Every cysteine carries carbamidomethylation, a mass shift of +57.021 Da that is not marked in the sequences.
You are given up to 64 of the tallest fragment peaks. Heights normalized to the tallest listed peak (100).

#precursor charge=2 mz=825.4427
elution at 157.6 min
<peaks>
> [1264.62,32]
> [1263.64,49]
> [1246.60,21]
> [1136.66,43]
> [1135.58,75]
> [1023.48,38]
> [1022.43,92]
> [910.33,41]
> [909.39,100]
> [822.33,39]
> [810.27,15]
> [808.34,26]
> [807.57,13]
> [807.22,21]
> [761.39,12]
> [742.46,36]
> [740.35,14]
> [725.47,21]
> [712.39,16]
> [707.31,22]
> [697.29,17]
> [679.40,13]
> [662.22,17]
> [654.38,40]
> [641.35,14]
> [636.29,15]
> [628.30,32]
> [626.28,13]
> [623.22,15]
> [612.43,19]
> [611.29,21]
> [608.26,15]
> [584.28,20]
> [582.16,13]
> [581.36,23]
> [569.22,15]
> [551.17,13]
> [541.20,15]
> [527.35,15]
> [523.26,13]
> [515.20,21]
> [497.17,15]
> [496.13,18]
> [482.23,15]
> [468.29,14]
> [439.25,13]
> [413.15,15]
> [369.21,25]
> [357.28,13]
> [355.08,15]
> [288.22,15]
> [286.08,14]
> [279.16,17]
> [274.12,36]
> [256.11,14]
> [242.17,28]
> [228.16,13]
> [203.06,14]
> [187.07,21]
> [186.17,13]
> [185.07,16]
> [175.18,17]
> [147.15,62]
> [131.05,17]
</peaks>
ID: DGTLQLLSCGFGILR [0.90]
PTMs: only the fixed ones; Formula: C72H120N20O22S; Mass error: +6.2 ppm; Cleavages seen: 9 of 14; Protein: Nephrocystin-4 (Nphp4, P59240); Protein positions: 123-137; Order taken from the database: D1-T3, G10-I13
Fragment ions: {"175.18": "y1", "256.11": "b3-H2O", "274.12": "b3", "288.22": "y2", "369.21": "b4-H2O", "515.20": "b5", "611.29": "b6-NH3", "628.30": "b6", "662.22": "y6", "822.33": "y7", "909.39": "y8", "910.33": "y8 iso1", "1022.43": "y9", "1023.48": "y9 iso1", "1135.58": "y10", "1136.66": "y10 iso1", "1246.60": "y11-NH3", "1263.64": "y11", "1264.62": "y11 iso1"}

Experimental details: The sample was sourced from Mus musculus. HA immunoprecipitation, on-bead/in-solution tryptic digestion, StageTip cleanup; 50 cm EASY-Spray C18, 190 min gradient on Ultimate 3000 coupled to Orbitrap Fusion Lumos, HCD with ion trap MS2. The digest was prepared with trypsin. Instrument and fragmentation method: Orbitrap Fusion Lumos, HCD. Fragment masses are of low resolution, good to about 0.5 m/z.